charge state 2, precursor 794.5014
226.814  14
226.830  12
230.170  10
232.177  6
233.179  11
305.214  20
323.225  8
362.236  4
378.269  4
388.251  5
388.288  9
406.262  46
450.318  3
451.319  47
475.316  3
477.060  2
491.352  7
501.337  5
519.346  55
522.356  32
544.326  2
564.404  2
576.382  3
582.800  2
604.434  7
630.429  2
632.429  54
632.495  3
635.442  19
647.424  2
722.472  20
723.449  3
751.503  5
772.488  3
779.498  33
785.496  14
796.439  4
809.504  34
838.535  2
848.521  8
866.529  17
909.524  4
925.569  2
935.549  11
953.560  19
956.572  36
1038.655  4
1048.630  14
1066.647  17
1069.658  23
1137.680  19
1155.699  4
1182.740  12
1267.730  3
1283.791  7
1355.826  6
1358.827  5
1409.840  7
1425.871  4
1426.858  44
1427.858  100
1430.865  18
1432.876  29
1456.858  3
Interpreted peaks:
* 451.32 = y1
* 522.36 = y2
* 635.44 = y3
* 722.47 = y4
* 809.50 = y5
* 956.57 = y6
* 1069.66 = y7
* 1182.74 = y8
* 406.26 = b1
* 519.35 = b2
* 632.43 = b3
* 779.50 = b4
* 866.53 = b5
* 953.56 = b6
* 1066.65 = b7
* 1137.68 = b8
* 501.34 = b2-18
* 848.52 = b5-18
* 935.55 = b6-18
* 1048.63 = b7-18
* 378.27 = a1
* 491.35 = a2
* 604.43 = a3
* 751.50 = a4
* 838.54 = a5
* 925.57 = a6
* 1038.66 = a7
* 785.50 = prec-18^2
* 305.21 = tag ion
Candidates, best first:
1. (tmtpro)-TIIFSSLAK(tmtpro): 99%
Chemical formula: C62[13C]14H128N12[15N]4O19; Error: -0.6 ppm; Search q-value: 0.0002; Protein: Protein-glutamate methylesterase/protein-glutamine glutaminase (cheB, P62635); Protein positions: 80-88

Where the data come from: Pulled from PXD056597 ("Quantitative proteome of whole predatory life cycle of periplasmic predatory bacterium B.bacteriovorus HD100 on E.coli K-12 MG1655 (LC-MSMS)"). Species sampled: Bdellovibrio bacteriovorus HD100. Sample details: strain: HD100 and K-12 MG1655; material: cell pellet; genotype: wild type; medium: Ca/HEPES buffer. enzyme=trypsin. Instrument of acquisition: Orbitrap Fusion Lumos.